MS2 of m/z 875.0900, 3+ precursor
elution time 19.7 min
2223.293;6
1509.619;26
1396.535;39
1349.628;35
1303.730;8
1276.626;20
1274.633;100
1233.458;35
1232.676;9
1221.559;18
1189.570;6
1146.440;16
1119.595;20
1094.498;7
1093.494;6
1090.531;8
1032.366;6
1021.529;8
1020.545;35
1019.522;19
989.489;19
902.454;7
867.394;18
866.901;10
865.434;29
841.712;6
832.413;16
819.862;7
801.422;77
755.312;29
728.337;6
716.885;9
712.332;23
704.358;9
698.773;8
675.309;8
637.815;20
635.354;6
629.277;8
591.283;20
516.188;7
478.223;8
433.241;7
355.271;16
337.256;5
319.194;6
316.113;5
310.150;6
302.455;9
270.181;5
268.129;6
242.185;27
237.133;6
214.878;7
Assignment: KAASSTSAQSSSQQPSTSTPIGGNTSR - 90%
PTMs: none; Theoretical neutral mass: 2622.2481 Da; Matched intensity: 40%; Backbone bonds with an ion: 10 of 26; Source protein: Lamin Dm0 (100122279, A0A7M7GAW3); Neutral mass: 2622.248 Da; Stretches of unproven order: K1-A8, P15-S16, P20-I21, G22-R27
Fragment annotation: {"y6+": 591.283, "y13++": 637.815, "b14++": 675.309, "b8+": 704.358, "y8+": 801.422, "b9+": 832.413, "y9+": 902.454, "y10+": 989.489, "y11+": 1090.531, "b12+": 1093.494, "b12+ 13C": 1094.498, "b13+": 1221.559, "y13+": 1274.633, "b14+": 1349.628}
Probable co-eluting peptide: EADEALVAEDKKETAK (2+, m/z 873.94): b3+ 316.113, y3+ 319.194, b5+ 516.188, b7+ 728.337, y9+ 1019.522

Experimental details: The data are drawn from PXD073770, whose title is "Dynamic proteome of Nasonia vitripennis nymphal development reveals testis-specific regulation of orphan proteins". Sample from Nasonia vitripennis. Protein cleavage by trypsin. Measured on Q Exactive HF.